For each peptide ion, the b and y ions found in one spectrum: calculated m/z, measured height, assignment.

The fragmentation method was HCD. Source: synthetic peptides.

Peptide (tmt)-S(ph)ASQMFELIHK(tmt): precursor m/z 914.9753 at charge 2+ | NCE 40
376.2757 94 y1
397.1686 15 b1
468.2057 2 b2
513.3347 100 y2
626.4187 25 y3
683.2963 3 b4
739.5027 12 y4
814.3368 4 b5
868.5453 7 y5
1015.6138 7 y6
1090.4478 3 b7
1146.6543 3 y7

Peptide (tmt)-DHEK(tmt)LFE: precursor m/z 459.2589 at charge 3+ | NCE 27
148.0604 11 y1
241.6317 11 b2^2
295.1288 37 y2
306.1530 18 b3^2
345.1971 5 b1
408.2129 3 y3
482.2561 15 b2
484.7819 89 b4^2
516.2898 2 y6^2
541.3240 100 b5^2
614.8582 17 b6^2
765.4708 8 y4
894.5134 2 y5

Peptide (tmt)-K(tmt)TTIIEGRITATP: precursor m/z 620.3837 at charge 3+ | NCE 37
116.0706 100 y1
217.1183 31 y2
294.2177 25 b1^2
344.7415 33 b2^2
395.2654 95 b3^2
451.8074 73 b4^2
508.3494 59 b5^2
572.8707 64 b6^2
587.4281 9 b1
601.3815 20 b7^2
679.4320 9 b8^2
715.4097 35 y7
786.4979 15 b10^2
789.5234 6 b3
822.0164 13 b11^2
844.4523 29 y8
872.5403 20 b12^2
902.6075 7 b4
957.5364 35 y9
1070.6205 19 y10
1144.7341 4 b6
1171.6681 8 y11
1272.7158 14 y12